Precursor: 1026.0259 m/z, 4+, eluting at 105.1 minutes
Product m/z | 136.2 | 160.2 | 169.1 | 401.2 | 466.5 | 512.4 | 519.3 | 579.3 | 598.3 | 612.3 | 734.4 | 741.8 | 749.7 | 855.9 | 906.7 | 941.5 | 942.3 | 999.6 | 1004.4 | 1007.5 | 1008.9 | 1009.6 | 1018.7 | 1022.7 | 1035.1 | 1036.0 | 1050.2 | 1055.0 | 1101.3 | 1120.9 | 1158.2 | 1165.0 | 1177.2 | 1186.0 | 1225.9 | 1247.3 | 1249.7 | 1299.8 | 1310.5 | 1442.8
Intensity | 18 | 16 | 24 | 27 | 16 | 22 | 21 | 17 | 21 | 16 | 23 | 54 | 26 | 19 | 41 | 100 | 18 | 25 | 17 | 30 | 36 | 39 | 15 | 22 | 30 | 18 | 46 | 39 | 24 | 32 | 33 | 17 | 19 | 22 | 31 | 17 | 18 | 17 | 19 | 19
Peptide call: IDATLTQPVPVYWTYITAWATPDGTVQFRDDIYKR (fairly high)
Mods: none; Explained intensity: 38%; Backbone bonds with an ion: 10 of 34; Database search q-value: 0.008; Protein's organism: Methylorubrum extorquens; Neutral mass: 4100.074 Da; Order not shown by the fragments: I1-T4, L5-V9, V11-Y15, T17-W19, A20-T21, P22-D23, G24-D31, Y33-R35
Identified fragments: 136.2: Imm-Y; 401.2: b4; 466.5: y3; 579.3: y4; 749.7: y12 2+; 855.9: y14 2+; 941.5: y16 2+; 1008.9: b18-H2O 2+; 1018.7: b10-H2O; 1022.7: y25 3+; 1055.0: y26 3+; 1120.9: y19 2+; 1177.2: y20 2+; 1249.7: y21-H2O 2+

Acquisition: Sample organism: Methylorubrum extorquens PA1. Sample conditions: strain: PA1; material: bacterial cells. Digestion was done with trypsin. MS instrument: Orbitrap Fusion | fragmentation: HCD. MS2 resolution: low (0.5 m/z tolerance).